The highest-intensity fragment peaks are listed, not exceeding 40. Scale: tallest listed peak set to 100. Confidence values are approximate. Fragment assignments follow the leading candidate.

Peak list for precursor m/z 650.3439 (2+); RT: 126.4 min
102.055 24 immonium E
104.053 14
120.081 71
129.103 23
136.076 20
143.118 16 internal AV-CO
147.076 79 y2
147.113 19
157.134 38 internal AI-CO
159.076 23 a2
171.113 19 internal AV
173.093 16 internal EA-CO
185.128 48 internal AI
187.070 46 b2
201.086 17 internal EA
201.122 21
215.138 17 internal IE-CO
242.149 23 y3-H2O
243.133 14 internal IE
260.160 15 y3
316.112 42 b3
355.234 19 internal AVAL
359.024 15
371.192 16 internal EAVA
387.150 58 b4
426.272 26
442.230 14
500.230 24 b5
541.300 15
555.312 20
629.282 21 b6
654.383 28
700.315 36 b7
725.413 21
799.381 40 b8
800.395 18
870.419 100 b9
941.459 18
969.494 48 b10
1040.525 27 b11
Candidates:
  ADEAIEAVAVALAG	0.99
Mods: none
Formula: C56H94N14O21
Calculated monoisotopic mass: 1298.6718 Da
Explained intensity: 71%
Observed mass: 1298.673 Da

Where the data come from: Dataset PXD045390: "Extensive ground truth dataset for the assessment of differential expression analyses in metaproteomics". The proteins were cleaved with trypsin. The fragmentation method was HCD, and the measurements were made on Orbitrap Exploris 480.